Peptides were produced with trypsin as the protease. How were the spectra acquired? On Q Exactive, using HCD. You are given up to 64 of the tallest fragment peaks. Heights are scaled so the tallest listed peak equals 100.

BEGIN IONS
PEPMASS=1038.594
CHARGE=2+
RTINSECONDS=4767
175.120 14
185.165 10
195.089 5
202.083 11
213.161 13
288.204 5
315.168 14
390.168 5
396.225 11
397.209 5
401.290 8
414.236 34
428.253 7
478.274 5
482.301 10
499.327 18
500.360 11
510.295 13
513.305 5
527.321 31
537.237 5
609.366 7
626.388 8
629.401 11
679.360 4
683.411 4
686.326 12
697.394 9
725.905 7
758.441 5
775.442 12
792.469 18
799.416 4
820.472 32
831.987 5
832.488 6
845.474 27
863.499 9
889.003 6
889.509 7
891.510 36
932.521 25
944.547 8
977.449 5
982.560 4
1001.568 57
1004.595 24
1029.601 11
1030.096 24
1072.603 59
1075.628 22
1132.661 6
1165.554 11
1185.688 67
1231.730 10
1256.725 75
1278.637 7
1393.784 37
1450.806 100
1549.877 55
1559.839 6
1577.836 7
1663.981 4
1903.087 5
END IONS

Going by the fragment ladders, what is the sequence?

Precursor record: m/z 1038.594 | charge 2+ | neutral mass 2075.173 Da.

y series, reading in from the C-terminus, initial value water plus a proton (19.018):
y1 175.120: +156.102 = R
y2 288.204: +113.084 = L/I
y3 401.290: +113.086 = L/I
y4 500.360: +99.070 = V
y5 629.401: +129.041 = E
y6 758.441: +129.040 = E
y7 845.474: +87.033 = S
y8 944.547: +99.073 = V
y9 1001.568: +57.021 = G
y10 1072.603: +71.035 = A
y11 1185.688: +113.085 = L/I
y12 1256.725: +71.037 = A
y13 1393.784: +137.059 = H
y14 1450.806: +57.022 = G
y15 1549.877: +99.071 = V
From the last y ion to the whole peptide (MH+): 526.30 = residues left unassigned

For the b series, read from the N-terminus and start from a proton (1.007):
b2 213.161: +212.154 = a gap (could be L/I + V, in either order)
b4 414.236: +201.075 = a gap (could be N + S, in either order)
b5 527.321: +113.085 = L/I
b6 626.388: +99.067 = V
b7 683.411: +57.023 = G
b8 820.472: +137.061 = H
b9 891.510: +71.038 = A
b10 1004.595: +113.085 = L/I
b11 1075.628: +71.033 = A
b12 1132.661: +57.033 = G
b13 1231.730: +99.069 = V

These steps get as far as <212.154><201.075>LVGHALAGVSEEVLLR, leaving the gaps open. Read L as L or I.

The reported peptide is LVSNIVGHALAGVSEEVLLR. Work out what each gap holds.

LV accounts for the 212.154 gap (calc. 212.152).
SN accounts for the 201.075 gap (calc. 201.075).
The peptide's calculated mass is 2075.174 Da.

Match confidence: very strong, 99%
Explained peaks: [(175.12, "y_1"), (185.17, "a_2"), (195.09, "internal GH"), (202.08, "internal SN"), (213.16, "b_2"), (288.20, "y_2"), (315.17, "internal SNI"), (396.23, "b_4-H2O"), (397.21, "b_4-NH3"), (401.29, "y_3"), (414.24, "b_4"), (499.33, "a_5"), (500.36, "y_4"), (510.30, "b_5-NH3"), (527.32, "b_5"), (609.37, "b_6-NH3"), (626.39, "b_6"), (629.40, "y_5"), (683.41, "b_7"), (697.39, "y_13^2"), (725.91, "y_14^2"), (758.44, "y_6"), (775.44, "y_15^2"), (820.47, "b_8"), (831.99, "y_16^2"), (832.49, "y_16^2 13C"), (845.47, "y_7"), (889.00, "y_17^2"), (889.51, "y_17^2 13C"), (891.51, "b_9"), (932.52, "y_18^2"), (944.55, "y_8"), (1001.57, "y_9"), (1004.60, "b_10"), (1029.60, "precursor-H2O^2"), (1030.10, "precursor-NH3^2"), (1072.60, "y_10"), (1075.63, "b_11"), (1132.66, "b_12"), (1185.69, "y_11"), (1231.73, "b_13"), (1256.73, "y_12"), (1393.78, "y_13"), (1450.81, "y_14"), (1549.88, "y_15")]